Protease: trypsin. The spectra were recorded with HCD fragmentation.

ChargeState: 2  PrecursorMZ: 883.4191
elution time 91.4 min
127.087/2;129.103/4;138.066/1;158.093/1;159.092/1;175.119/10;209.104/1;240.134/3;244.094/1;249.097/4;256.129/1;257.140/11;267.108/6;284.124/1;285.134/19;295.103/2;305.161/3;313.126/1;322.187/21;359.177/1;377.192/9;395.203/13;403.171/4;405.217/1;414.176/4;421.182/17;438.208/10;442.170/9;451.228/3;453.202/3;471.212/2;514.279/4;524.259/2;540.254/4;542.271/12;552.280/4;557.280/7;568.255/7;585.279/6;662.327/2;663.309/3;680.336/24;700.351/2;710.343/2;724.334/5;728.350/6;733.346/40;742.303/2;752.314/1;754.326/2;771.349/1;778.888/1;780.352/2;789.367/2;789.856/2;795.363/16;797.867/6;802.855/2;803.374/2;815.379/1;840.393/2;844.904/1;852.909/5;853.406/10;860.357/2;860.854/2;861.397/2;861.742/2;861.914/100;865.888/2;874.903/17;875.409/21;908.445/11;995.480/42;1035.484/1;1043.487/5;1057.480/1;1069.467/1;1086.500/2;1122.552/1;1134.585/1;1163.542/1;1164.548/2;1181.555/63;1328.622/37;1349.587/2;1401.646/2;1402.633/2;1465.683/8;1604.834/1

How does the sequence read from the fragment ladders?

Taking the precursor at m/z 883.4191 with its charge of 2+, we get a neutral mass of 1764.824 Da.

y ions in order from the C-terminus, measured from water plus a proton (19.018):
y1 175.119: +156.101 = R
y2 322.187: +147.068 = F
y3 451.228: +129.041 = E
y4 552.280: +101.052 = T
y5 680.336: +128.056 = Q
y6 795.363: +115.027 = D
y7 908.445: +113.082 = L/I
y8 995.480: +87.035 = S
y9 1181.555: +186.075 = W
y10 1328.622: +147.067 = F
y11 1465.683: +137.061 = H
Gap from the last y ion to MH+: 300.15 = an open gap

The b ions, taken from the N-terminus, build up from a proton (1.007):
b? 438.208: +437.201 = an open gap
b? 585.279: +147.071 = F
b? 771.349: +186.070 = W
b? 1086.500: +315.151 = an open gap

Result: [gap 300.15]HFWSLDQTEFR, incomplete where a mass is shown. Any L could be I.

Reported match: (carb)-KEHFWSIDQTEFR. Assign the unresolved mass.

Gap 300.15 -> (carb)-KE (300.143)
Calculated mass 1764.822 Da; observed 1764.824 Da.

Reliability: 99%
Assignments:
175.12 → y1+
322.19 → y2+
451.23 → y3+
552.28 → y4+
680.34 → y5+
795.36 → y6+
908.45 → y7+
995.48 → y8+
1181.56 → y9+
1328.62 → y10+
1465.68 → y11+
733.35 → y11++
797.87 → y12++
438.21 → b3+
585.28 → b4+
771.35 → b5+
1086.50 → b8+
158.09 → y1-NH3+
305.16 → y2-NH3+
662.33 → y5-H2O+
663.31 → y5-NH3+
1163.54 → y9-H2O+
724.33 → y11-H2O++
284.12 → b2-NH3+
421.18 → b3-NH3+
568.26 → b4-NH3+
754.33 → b5-NH3+
1069.47 → b8-NH3+
557.28 → a4+
874.90 → precursor-NH3++
244.09 → DQ internal
249.10 → EH-H2O internal
257.14 → HF-CO internal
267.11 → EH internal
285.13 → HF internal
414.18 → EHF internal
471.21 → HFW internal
159.09 → imm W
875.41 → precursor-NH3++ M+1